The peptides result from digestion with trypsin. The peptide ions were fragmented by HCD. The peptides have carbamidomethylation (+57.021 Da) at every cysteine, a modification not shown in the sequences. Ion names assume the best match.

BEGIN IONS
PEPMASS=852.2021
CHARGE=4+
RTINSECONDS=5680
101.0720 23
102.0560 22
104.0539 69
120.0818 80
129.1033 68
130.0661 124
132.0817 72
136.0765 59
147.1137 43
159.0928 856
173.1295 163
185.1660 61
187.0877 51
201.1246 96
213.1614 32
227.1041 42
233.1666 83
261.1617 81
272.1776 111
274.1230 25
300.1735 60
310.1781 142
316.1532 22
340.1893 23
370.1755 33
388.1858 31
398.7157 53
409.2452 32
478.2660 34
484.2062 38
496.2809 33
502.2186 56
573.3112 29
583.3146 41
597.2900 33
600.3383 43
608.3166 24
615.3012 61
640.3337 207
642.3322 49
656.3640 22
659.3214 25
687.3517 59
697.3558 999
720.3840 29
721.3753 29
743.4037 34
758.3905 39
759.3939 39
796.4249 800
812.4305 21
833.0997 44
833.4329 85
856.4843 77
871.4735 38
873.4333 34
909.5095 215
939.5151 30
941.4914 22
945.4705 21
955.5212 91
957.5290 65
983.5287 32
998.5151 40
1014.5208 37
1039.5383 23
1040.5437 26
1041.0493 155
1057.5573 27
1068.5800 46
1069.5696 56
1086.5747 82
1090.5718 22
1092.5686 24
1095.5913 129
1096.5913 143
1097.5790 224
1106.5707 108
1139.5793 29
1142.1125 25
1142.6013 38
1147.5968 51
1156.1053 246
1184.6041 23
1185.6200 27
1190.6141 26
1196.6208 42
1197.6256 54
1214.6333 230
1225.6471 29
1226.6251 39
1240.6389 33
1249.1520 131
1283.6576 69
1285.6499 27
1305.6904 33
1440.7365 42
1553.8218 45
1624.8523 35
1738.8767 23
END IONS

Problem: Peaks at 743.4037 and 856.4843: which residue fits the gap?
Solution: With a residue mass of 113.0841, leucine or isoleucine (L/I) matches the gap of 113.0806.

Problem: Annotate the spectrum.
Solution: [(697.36, "y7"), (159.09, "Imm-W"), (796.42, "y8"), (1156.11, "b21++"), (1214.63, "b11"), (909.51, "y9"), (640.33, "y6"), (173.13, "a2"), (1041.05, "b19++"), (1096.59, "y20++"), (310.18, "y2"), (1249.15, "b22++"), (1095.59, "y10"), (272.18, "internal WI-CO"), (1106.57, "b20++"), (201.12, "b2"), (833.43, "b22+++ 13C"), (1086.57, "b10"), (856.48, "b8"), (104.05, "Imm-M"), (129.10, "y1-H2O"), (957.53, "b9"), (615.30, "b6"), (185.17, "internal IV-CO"), (300.17, "internal WI"), (136.08, "Imm-Y"), (502.22, "b5"), (1197.63, "b11-H2O 13C"), (398.72, "y8++"), (1147.60, "b21-NH3++"), (1553.82, "b14"), (833.10, "b22+++"), (147.11, "y1"), (1440.74, "b13"), (1196.62, "b11-H2O"), (227.10, "internal PE"), (583.31, "y5"), (484.21, "b5-H2O"), (1624.85, "b15"), (478.27, "y4-H2O"), (743.40, "b7"), (1240.64, "b22-NH3++"), (1305.69, "b23++"), (496.28, "y4"), (597.29, "b6-H2O"), (983.53, "b18++"), (213.16, "internal IV"), (409.25, "y3"), (939.52, "b9-H2O"), (340.19, "internal PEL"), (1039.54, "y19-NH3++"), (101.07, "Imm-Q"), (316.15, "b3"), (102.06, "Imm-E")]

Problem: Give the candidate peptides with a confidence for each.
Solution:
1. SLDDALKLTEQPELANKVDMVWIVGGSSVYK	0.99

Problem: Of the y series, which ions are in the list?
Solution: y1, y2, y3, y4, y5, y6, y7, y8, y9, y10 and y20.

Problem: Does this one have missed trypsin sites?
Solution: 2 found, after K7 and K17.

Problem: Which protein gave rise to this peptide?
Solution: Dihydrofolate reductase (DHFR, P00374), residues 93 to 123.

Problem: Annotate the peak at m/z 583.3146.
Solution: m/z: 583.3146 | Ion: y5 | Description: the last 5 residues (SSVYK), charge 1+